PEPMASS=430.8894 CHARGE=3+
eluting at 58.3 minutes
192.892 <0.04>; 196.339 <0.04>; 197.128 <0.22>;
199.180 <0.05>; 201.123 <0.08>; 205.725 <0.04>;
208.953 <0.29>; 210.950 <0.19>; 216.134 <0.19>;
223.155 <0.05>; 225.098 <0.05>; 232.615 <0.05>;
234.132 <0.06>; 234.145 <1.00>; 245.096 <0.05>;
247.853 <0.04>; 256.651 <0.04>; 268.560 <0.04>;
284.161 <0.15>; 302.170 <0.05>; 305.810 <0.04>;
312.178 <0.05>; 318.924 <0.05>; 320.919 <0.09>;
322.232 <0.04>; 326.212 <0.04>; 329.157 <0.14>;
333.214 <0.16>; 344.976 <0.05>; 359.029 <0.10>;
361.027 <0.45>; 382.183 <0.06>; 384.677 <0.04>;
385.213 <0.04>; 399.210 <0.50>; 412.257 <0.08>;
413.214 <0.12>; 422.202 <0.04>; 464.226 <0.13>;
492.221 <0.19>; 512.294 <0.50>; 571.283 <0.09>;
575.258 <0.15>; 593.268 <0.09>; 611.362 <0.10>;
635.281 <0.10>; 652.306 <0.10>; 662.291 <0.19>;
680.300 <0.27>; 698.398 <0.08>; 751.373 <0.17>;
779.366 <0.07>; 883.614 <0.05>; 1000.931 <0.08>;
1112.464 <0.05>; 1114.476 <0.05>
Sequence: RN[Deamidated]GYTSVISHR
Reliability: 98%
PTMs: deamidation on N2
Chemical formula: C54H87N19O18
Precursor mass error: -1.0 ppm
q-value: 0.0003
Protein match: Enolase 2 (eno2, Q8KG25)
Organism: Chlorobaculum tepidum
Measured neutral mass: 1289.646 Da
Order not fixed by the main ion series: R1-G3, H10-R11
Identified fragments: y4 2+ at 256.65, y2 at 312.18, b3 at 329.16, y3-NH3 at 382.18, y3 at 399.21, a4 at 464.23, b4 at 492.22, y4 at 512.29, b5-H2O at 575.26, b5 at 593.27, y5 at 611.36, a6 at 652.31, b6-H2O at 662.29, b6 at 680.30, y6 at 698.40, a7 at 751.37, b7 at 779.37

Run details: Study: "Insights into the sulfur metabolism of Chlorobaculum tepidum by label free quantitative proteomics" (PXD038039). Organism: Chlorobaculum tepidum TLS. The sample: material: whole cell lysate; time: 20 hours post incubation. Proteins were proteolysed with trypsin. Acquired with HCD fragmentation.